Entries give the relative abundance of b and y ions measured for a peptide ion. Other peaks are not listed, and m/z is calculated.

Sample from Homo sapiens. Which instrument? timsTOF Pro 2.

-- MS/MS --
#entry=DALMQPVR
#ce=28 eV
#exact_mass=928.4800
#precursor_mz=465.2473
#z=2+
m/z | intensity | Ion
743.4233 | 254 | y6
630.3392 | 774 | y5
559.2545 | 124 | b5
499.2987 | 1000 | y4
431.1959 | 78 | b4
371.2401 | 258 | y3
300.1554 | 254 | b3

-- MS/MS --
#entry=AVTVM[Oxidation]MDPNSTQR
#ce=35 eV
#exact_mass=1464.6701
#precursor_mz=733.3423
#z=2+
m/z | intensity | Ion
1095.4558 | 109 | y9
948.4203 | 565 | y8
817.3799 | 674 | y7
764.3317 | 228 | b7
702.3529 | 1000 | y6
649.3048 | 478 | b6
518.2643 | 130 | b5
404.2252 | 511 | y3
371.2289 | 424 | b4
303.1775 | 522 | y2
272.1605 | 565 | b3

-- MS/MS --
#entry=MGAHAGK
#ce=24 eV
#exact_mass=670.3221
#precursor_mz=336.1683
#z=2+
m/z | intensity | Ion
540.2889 | 875 | y6
483.2674 | 521 | y5
468.2024 | 604 | b5
412.2303 | 854 | y4
275.1714 | 1000 | y3

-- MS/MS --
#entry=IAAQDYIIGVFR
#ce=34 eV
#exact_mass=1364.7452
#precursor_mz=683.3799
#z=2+
m/z | intensity | Ion
1252.6685 | 75 | y11
1181.6313 | 172 | y10
1110.5942 | 75 | y9
1044.5724 | 388 | b10
982.5356 | 284 | y8
867.5087 | 575 | y7
775.3985 | 336 | b7
704.4454 | 507 | y6
662.3144 | 172 | b6
591.3613 | 1000 | y5
499.2511 | 82 | b5
478.2773 | 724 | y4
421.2558 | 321 | y3
384.2242 | 299 | b4
322.1874 | 313 | y2
256.1656 | 492 | b3

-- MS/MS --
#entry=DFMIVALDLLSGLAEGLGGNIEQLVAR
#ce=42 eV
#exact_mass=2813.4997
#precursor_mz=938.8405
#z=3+
m/z | intensity | Ion
1426.7649 | 89 | y14
1355.7278 | 179 | y13
1226.6852 | 285 | y12
1169.6637 | 81 | y11
1056.5796 | 179 | y10
1018.5278 | 471 | b9
999.5582 | 382 | y9
942.5367 | 187 | y8
905.4437 | 268 | b8
842.4548 | 374 | y17++
828.4938 | 98 | y7
798.9388 | 252 | y16++
790.4167 | 211 | b7
770.4281 | 285 | y15++
715.4097 | 98 | y6
677.3327 | 488 | b6
613.8462 | 431 | y12++
606.2956 | 81 | b5
586.3671 | 390 | y5
585.3355 | 317 | y11++
507.2272 | 406 | b4
471.7720 | 333 | y8++
458.3085 | 382 | y4
394.1431 | 1000 | b3
345.2245 | 325 | y3
263.1026 | 219 | b2
246.1561 | 366 | y2